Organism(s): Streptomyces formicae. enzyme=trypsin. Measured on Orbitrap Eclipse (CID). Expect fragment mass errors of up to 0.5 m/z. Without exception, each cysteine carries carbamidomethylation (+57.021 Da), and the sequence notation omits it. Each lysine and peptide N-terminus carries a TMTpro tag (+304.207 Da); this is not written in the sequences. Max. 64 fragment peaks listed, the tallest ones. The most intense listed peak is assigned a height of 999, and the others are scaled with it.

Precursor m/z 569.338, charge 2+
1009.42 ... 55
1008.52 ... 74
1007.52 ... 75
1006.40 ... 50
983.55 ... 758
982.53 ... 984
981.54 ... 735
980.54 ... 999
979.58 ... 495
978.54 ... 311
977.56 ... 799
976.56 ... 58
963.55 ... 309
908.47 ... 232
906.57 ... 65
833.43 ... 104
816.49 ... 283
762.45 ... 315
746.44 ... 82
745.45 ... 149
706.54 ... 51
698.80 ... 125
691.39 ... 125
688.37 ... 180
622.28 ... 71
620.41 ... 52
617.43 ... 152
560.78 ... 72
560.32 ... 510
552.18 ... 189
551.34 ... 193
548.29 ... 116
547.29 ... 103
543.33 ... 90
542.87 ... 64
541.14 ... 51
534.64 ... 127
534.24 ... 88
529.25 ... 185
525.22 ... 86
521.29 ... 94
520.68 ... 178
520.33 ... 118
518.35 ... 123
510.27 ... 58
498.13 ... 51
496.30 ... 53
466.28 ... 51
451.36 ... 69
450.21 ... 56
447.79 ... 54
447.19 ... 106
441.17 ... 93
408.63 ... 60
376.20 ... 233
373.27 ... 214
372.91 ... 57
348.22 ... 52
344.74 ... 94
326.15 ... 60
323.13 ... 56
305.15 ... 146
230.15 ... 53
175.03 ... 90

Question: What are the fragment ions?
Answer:
175.03	y1 +R
450.21	y4 +GAF
521.29	y5 +A
620.41	y6 +V
691.39	y7 +A
762.45	y8 +A
447.19	b2 +AA
518.35	b3 +A
617.43	b4 +V
688.37	b5 +A
745.45	b6 +G
816.49	b7 +A
963.55	b8 +F
305.15	y2-NH3
348.22	a1
376.20	b1 or y3-NH3
560.32	precursor-H2O++
746.44	b6 13C

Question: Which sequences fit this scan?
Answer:
  AAAVAGAFR	almost certain, 99%

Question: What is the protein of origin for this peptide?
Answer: Putative glycosyltransferase (KY5_7970, A0A291QN45), residues 381 to 389.

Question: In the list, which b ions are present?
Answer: b2, b3, b4, b5, b6, b7 and b8.

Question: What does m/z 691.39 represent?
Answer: m/z 691.39 is assigned as y7, that is, the last 7 residues (AVAGAFR), charge 1+.

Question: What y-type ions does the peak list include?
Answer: y1, y4, y5, y6, y7 and y8.